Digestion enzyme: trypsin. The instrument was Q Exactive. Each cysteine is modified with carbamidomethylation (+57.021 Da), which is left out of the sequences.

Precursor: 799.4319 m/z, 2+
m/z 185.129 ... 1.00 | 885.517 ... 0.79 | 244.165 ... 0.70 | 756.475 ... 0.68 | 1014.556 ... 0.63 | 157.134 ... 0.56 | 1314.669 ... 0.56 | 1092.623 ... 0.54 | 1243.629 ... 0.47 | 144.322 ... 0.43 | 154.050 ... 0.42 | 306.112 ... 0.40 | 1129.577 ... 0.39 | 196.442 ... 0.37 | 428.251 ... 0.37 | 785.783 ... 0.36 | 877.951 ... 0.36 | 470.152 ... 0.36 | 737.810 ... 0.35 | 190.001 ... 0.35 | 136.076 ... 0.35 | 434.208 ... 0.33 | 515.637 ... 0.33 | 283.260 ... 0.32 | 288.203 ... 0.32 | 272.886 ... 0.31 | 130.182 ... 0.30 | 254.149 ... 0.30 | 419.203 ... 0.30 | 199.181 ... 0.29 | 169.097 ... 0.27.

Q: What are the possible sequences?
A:
1) LAVANDEELNQLLR [very strong]

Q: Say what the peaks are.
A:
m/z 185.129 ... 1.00 [b2] | 885.517 ... 0.79 [y7] | 244.165 ... 0.70 [?] | 756.475 ... 0.68 [y6] | 1014.556 ... 0.63 [y8] | 157.134 ... 0.56 [a2] | 1314.669 ... 0.56 [y11] | 1092.623 ... 0.54 [?] | 1243.629 ... 0.47 [y10] | 144.322 ... 0.43 [?] | 154.050 ... 0.42 [?] | 306.112 ... 0.40 [?] | 1129.577 ... 0.39 [y9] | 196.442 ... 0.37 [?] | 428.251 ... 0.37 [?] | 785.783 ... 0.36 [?] | 877.951 ... 0.36 [?] | 470.152 ... 0.36 [?] | 737.810 ... 0.35 [?] | 190.001 ... 0.35 [?] | 136.076 ... 0.35 [?] | 434.208 ... 0.33 [?] | 515.637 ... 0.33 [?] | 283.260 ... 0.32 [?] | 288.203 ... 0.32 [y2] | 272.886 ... 0.31 [?] | 130.182 ... 0.30 [?] | 254.149 ... 0.30 [?] | 419.203 ... 0.30 [?] | 199.181 ... 0.29 [?] | 169.097 ... 0.27 [?].

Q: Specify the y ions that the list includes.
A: y2, y6, y7, y8, y9, y10 and y11.

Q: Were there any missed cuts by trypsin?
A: Missed sites: 0.